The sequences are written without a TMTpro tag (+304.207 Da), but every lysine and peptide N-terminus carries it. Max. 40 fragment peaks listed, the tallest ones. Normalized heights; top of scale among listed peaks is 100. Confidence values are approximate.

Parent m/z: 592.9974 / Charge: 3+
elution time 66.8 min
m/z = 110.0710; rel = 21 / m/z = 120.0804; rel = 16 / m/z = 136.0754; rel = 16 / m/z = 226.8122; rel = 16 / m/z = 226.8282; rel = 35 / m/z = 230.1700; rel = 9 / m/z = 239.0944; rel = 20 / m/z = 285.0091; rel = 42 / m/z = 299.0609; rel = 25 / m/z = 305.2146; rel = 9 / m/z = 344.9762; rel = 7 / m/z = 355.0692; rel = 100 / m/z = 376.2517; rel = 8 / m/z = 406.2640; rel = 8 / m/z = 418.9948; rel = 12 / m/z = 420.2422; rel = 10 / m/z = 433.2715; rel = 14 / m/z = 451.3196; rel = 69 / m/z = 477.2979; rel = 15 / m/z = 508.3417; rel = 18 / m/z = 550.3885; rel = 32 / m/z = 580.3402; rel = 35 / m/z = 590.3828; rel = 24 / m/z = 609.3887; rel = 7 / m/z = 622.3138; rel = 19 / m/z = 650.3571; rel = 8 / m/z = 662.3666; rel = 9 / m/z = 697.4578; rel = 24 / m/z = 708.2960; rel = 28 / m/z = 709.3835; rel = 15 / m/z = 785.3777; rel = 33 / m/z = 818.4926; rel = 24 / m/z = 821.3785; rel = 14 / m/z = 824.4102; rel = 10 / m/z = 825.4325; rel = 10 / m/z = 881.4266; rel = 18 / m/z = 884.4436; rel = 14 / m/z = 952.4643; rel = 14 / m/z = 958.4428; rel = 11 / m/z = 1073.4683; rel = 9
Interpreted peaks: 451.32 = y1 | 550.39 = y2 | 697.46 = y3 | 376.25 = b1 | 433.27 = b2 | 580.34 = b3 | 709.38 = b4 | 824.41 = b5 | 881.43 = b6 | 952.46 = b7 | 120.08 = immonium F | 305.21 = tag ion
Interpretation: AGFEN(deam)GAQFVK (prob. 99%)
Chemical formula: C69[13C]14H127N15[15N]4O23; Precursor error: +0.0 ppm; Explained intensity: 32%; Backbone bonds with an ion: 10 of 10; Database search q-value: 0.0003; Protein: Large ribosomal subunit protein uL3 (rplC, Q6MJ15); Organism: Bdellovibrio bacteriovorus; Precursor neutral mass: 1775.970 Da

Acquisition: The proteins had been digested by trypsin. These spectra were measured on Orbitrap Fusion Lumos.